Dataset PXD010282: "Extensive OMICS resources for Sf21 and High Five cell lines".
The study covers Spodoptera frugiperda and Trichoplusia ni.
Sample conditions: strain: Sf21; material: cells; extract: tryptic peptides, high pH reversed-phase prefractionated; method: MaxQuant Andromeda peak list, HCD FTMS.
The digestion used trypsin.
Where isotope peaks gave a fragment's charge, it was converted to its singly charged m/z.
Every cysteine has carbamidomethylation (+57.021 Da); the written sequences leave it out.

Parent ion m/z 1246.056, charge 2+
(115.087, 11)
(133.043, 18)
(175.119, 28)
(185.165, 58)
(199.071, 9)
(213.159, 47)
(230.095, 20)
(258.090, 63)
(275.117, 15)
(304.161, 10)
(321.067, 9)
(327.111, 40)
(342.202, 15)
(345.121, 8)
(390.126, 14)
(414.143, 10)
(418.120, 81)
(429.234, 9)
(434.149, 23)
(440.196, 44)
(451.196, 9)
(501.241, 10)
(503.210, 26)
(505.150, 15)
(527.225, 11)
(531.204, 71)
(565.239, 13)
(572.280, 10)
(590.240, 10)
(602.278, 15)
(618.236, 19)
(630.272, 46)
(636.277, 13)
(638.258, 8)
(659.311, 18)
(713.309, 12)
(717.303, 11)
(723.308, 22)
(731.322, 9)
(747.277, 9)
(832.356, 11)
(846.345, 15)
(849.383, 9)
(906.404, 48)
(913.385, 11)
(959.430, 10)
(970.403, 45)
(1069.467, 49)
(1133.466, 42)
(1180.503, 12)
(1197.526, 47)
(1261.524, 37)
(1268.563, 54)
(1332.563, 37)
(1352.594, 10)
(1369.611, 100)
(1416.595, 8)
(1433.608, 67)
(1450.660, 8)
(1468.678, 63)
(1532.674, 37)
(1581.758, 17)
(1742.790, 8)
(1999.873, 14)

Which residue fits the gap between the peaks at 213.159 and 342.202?
Gap: 129.043 | Match: glutamate (E) | Residue mass: 129.043

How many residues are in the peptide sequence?
The peptide has 21 residues.

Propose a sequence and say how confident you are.
LVESPCCIVTAQYGW(+3.99)SANM(+15.99)ER - 90%

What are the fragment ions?
y1 +R at 175.12 | y2 +E at 304.16 | y3 +M(+15.99) at 451.20 | y4 +N at 565.24 | y5 +A at 636.28 | y6 +S at 723.31 | y7 +W(+3.99) at 913.39 | y8 +G at 970.40 | y9 +Y at 1133.47 | y10 +Q at 1261.52 | y11 +A at 1332.56 | y12 +T at 1433.61 | y12^2 at 717.30 | y13 +V at 1532.67 | b2 +LV at 213.16 | b3 +E at 342.20 | b4 +S at 429.23 | b7 +PCC at 846.35 | b8 +I at 959.43 | y4-CH4SO at 501.24 | y5-CH4SO at 572.28 | y6-CH4SO at 659.31 | y7-CH4SO at 849.38 | y8-CH4SO at 906.40 | y9-CH4SO at 1069.47 | y10-CH4SO at 1197.53 | y11-CH4SO at 1268.56 | y12-CH4SO at 1369.61 | y12-NH3 at 1416.60 | y13-CH4SO at 1468.68 | y14-CH4SO at 1581.76 | y20-H2O^2 at 1180.50 | a2 at 185.17 | int. SPC-H2O at 327.11 | int. SPC at 345.12 | int. PCC at 418.12 | int. CCI at 434.15 | int. SPCC at 505.15 | int. PCCI at 531.20 | int. PCCIV at 630.27 | int. PCCIVT at 731.32 | C(cam) immonium at 133.04

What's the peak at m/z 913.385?
m/z 913.385: y7, the last 7 residues (WSANMER), charge 1+.

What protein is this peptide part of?
Heat shock protein 83 (A0A6M3Z4U2, Spodoptera frugiperda), residues 578 to 598 (other genes whose proteins hold it: 3).

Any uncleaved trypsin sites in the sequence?
Count: 0.